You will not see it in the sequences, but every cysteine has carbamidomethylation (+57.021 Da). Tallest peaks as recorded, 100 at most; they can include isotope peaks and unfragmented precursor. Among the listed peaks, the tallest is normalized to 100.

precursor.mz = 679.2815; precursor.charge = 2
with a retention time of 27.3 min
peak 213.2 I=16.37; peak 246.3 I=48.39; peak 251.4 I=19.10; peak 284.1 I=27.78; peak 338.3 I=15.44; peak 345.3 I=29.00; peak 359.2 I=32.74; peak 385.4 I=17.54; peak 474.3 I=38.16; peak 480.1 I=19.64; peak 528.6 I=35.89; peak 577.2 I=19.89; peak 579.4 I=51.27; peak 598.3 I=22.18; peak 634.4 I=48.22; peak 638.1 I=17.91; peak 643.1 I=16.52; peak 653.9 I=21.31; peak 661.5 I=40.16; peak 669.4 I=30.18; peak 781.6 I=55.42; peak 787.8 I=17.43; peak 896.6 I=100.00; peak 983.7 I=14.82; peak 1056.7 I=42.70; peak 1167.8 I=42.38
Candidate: LSTCDM[Oxidation]CEVAR
Match confidence: 99%
Modified residues: oxidation on M6
Error: +0.9 ppm
Bonds covered: 8 of 10
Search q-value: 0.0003
Fragment ions: 246.3 y2 +AR, 345.3 y3 +V, 474.3 y4 +E, 634.4 y5 +C, 781.6 y6 +M[Oxidation], 896.6 y7 +D, 1056.7 y8 +C, 528.6 y8^2, 579.4 y9^2 +T, 577.2 b5, 284.1 b3-H2O

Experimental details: Peptides were generated by digestion with trypsin. Low-resolution MS/MS; allow 0.5 m/z on fragment masses.